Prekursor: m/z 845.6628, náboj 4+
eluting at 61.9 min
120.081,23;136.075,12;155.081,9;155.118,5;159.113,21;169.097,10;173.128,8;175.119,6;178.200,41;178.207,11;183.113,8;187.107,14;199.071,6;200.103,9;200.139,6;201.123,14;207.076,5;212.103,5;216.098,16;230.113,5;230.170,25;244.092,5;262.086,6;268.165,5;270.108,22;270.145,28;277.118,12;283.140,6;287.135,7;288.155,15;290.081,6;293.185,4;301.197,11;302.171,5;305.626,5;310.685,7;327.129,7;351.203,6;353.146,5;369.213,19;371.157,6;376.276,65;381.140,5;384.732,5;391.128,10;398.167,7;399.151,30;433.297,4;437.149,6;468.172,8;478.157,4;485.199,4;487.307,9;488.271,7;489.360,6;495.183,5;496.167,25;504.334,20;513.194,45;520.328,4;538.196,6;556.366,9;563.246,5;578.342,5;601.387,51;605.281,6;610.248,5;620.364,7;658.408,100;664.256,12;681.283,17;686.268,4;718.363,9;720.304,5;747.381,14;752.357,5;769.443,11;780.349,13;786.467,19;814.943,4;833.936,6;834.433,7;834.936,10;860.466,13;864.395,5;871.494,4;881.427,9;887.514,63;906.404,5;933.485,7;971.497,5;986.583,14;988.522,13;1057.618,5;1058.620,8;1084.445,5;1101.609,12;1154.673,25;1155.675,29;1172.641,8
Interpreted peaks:
120.08	F immonium
155.08	internal-PG
159.11	a2
169.10	b2-H2O
173.13	internal-VT-CO
183.11	internal-VT-H2O
187.11	b2
200.10	internal-QA
201.12	internal-VT
212.10	internal-NP
216.10	internal-SQ
230.11	internal-TQ
230.17	intact tag
244.09	internal-EN
262.09	internal-TC(+57.02)
268.17	internal-PAV
270.11	internal-PGD
270.15	b3-H2O
277.12	internal-EF
283.14	internal-NPA
287.14	internal-SQA
288.16	b3
290.08	internal-C(+57.02)E
301.20	y3++
302.17	internal-TVT
369.21	b4-H2O
376.28	y1
391.13	internal-TC(+57.02)E
399.15	internal-PGDE
437.15	internal-C(+57.02)EF
487.31	y2-NH3
488.27	b5
504.33	y2
513.19	internal-PGDEN
538.20	internal-TC(+57.02)EF
601.39	y3
610.25	internal-PGDENP
658.41	y4
769.44	y5-NH3
786.47	y5
833.94	y14++
834.43	y14++ isotope
834.94	y14++ 2nd isotope
887.51	y6
906.40	b8-H2O
986.58	y7
1057.62	y8
1154.67	y9
1155.68	y9 isotope
Peptide: SVTVTC(+57.02)EFFESQAQVPGDENPAVTQGPQK(+229.16)
Match confidence: very likely, 90%
Error: -0.6 ppm
Cleavages seen: 13 of 28
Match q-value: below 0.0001
Protein: Fetuin-B (Fetub, Q9QXC1)

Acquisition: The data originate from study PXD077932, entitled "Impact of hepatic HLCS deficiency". The sample under study is from Mus musculus. Enzyme: trypsin. Fragmentation: HCD; instrument: Orbitrap Fusion Lumos.